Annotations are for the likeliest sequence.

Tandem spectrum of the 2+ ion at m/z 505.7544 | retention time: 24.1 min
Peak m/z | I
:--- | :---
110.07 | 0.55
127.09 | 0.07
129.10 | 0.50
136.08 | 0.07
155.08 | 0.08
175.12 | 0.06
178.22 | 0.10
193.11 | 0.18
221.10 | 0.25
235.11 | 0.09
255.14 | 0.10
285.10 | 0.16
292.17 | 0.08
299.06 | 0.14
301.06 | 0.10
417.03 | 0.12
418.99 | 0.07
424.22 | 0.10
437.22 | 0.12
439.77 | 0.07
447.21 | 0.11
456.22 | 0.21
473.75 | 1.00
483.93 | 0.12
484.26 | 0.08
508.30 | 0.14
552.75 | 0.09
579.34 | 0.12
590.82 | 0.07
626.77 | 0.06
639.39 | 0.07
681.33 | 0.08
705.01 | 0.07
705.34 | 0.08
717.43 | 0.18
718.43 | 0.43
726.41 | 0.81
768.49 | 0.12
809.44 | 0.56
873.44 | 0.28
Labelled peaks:
mz,ion
255.14,y_2+
508.30,y_4+
579.34,y_5+
726.41,y_6+
873.44,y_7+
437.22,y_7++
285.10,b_2+
447.21,b_7++
809.44,y_7-CH4SO+
221.10,b_2-CH4SO+
473.75,parent-CH4SO++
110.07,H immonium
Interpretation: HM(+15.99)FAPRHV
Match probability: 99%
Also possible: -
Modifications: oxidation on M2 | Formula: C45H67N15O10S | Explained intensity: 55% | Cleavages seen: 6 of 7 | Observed mass: 1009.494 Da

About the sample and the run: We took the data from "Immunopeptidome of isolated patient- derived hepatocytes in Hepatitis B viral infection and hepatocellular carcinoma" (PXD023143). Sample organism: Homo sapiens. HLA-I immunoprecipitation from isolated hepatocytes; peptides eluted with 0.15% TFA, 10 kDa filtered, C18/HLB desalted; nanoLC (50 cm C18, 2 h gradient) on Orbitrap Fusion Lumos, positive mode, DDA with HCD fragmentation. Experimental condition: extract: HLA-I bound peptides (immunoprecipitation). No enzymatic digestion preceded the measurement of these peptides. Spectra were recorded on Orbitrap Fusion Lumos using HCD fragmentation.